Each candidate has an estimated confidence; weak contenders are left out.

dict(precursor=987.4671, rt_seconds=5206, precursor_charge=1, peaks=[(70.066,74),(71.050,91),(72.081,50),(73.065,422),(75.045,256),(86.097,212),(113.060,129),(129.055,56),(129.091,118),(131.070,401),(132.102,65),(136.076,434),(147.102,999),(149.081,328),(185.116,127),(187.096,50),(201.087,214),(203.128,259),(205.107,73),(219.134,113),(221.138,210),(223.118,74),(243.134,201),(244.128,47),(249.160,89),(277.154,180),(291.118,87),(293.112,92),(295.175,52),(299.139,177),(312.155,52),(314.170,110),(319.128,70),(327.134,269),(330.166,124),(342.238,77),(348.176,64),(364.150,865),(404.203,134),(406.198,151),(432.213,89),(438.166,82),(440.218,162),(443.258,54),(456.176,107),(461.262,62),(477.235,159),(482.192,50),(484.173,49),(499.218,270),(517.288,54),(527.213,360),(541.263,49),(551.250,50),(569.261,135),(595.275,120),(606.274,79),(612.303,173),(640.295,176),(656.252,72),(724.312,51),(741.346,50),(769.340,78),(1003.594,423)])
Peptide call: AEYYLESL [firm]
Modifications: none
Calculated mass: 986.4597 Da
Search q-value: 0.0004
Protein: NADH dehydrogenase [ubiquinone] 1 beta subcomplex subunit 3 (NDUFB3, O43676)
Observed mass: 986.460 Da
Interpreted peaks: L/I immonium 86.097; y1 132.102; Y immonium 136.076; b2 201.087; y2 219.134; y3-H2O 330.166; y3 348.176; b3 364.150; internal YLE 406.198; internal EYY-H2O 438.166; internal YYL 440.218; internal EYY 456.176; y4 461.262; a4 499.218; b4 527.213; internal EYYL 569.261; a5 612.303; b5 640.295; a6 741.346; b6 769.340

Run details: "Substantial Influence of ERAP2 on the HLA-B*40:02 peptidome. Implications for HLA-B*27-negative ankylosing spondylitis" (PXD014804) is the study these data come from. The analysed material came from Homo sapiens. Conditions of this sample: strain: HMy2.C1R transfected with HLA-B*40:02; material: B lymphoblastoid cells; extract: HLA class I-bound peptides (W6/32 immunoaffinity, acid elution). Protease treatment was omitted before the peptides were measured. How were the spectra acquired? On Q Exactive, using HCD.